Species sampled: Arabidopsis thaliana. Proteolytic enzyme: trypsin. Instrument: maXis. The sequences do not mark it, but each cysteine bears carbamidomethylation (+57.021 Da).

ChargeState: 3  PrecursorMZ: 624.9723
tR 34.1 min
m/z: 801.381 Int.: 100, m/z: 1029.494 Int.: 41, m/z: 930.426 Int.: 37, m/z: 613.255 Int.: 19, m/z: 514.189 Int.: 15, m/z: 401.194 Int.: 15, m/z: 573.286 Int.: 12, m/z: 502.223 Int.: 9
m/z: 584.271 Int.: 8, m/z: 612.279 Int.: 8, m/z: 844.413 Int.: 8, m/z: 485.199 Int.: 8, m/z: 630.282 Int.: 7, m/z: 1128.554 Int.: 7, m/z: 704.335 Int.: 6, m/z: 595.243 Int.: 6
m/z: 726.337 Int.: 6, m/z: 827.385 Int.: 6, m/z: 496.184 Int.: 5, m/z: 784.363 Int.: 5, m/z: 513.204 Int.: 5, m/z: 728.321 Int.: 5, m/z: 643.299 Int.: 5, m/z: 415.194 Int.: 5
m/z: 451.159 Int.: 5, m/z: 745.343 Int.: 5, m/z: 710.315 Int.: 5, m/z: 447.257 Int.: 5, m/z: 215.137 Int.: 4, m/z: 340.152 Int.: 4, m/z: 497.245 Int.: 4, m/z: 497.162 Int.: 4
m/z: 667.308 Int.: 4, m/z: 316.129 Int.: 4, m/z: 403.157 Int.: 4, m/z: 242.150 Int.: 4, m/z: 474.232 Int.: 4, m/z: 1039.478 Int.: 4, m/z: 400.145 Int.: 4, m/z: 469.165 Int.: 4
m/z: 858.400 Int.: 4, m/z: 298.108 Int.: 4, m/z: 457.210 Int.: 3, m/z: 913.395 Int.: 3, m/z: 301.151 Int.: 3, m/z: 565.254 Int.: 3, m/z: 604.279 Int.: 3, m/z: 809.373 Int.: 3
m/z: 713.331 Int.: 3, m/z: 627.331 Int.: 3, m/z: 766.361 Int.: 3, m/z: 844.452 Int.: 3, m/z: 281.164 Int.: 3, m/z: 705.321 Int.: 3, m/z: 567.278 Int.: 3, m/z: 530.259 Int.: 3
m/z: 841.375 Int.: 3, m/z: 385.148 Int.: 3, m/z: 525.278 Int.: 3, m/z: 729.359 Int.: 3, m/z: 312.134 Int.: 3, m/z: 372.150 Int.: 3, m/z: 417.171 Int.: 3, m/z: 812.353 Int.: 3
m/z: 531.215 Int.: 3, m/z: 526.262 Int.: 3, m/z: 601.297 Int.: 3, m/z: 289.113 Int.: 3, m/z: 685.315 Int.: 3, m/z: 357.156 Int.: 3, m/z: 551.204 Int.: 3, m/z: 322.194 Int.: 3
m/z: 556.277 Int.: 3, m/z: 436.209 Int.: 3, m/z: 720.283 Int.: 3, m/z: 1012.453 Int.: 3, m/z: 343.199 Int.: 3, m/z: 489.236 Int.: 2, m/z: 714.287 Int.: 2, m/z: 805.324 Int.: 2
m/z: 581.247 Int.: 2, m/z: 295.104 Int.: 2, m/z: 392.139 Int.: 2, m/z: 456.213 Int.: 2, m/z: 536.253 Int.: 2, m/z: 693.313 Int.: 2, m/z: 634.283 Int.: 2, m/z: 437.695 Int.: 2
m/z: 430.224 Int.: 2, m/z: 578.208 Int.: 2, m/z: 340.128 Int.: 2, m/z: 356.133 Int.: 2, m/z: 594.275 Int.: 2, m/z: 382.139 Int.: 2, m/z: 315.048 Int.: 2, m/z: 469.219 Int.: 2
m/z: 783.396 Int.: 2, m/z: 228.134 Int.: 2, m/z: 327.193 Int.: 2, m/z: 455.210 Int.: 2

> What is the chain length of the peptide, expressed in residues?
16 amino acid residues.

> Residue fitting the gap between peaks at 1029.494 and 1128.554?
Gap of 99.060 observed, consistent with residue mass 99.068 for valine (V).

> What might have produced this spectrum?
- TLQSNSNVVEPMNHFR: firm, 99%

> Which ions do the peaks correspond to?
801.381 (y6); 1029.494 (y8); 930.426 (y7); 401.194 (y6++); 573.286 (y4); 844.413 (b8); 1128.554 (y9); 704.335 (y5); 827.385 (b8-NH3); 784.363 (y6-NH3); 728.321 (b7-NH3); 415.194 (NSNV internal); 745.343 (b7); 215.137 (b2); 403.157 (SNSN internal); 242.150 (LQ internal); 457.210 (y7-NH3++); 913.395 (y7-NH3); 301.151 (SNV internal); 713.331 (y12-H2O++); 841.375 (b15-NH3++); 417.171 (QSNS internal); 526.262 (b5-H2O); 289.113 (SNS internal); 556.277 (y9-NH3++); 1012.453 (y8-NH3); 343.199 (b3); 430.224 (b4)

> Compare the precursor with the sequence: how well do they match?
m/z calculated: 624.9722. Resulting error: +0.1 ppm.

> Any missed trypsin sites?
There are none.

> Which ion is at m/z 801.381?
The identity of the m/z 801.381 peak is y6: the last 6 residues (PMNHFR), charge 1+.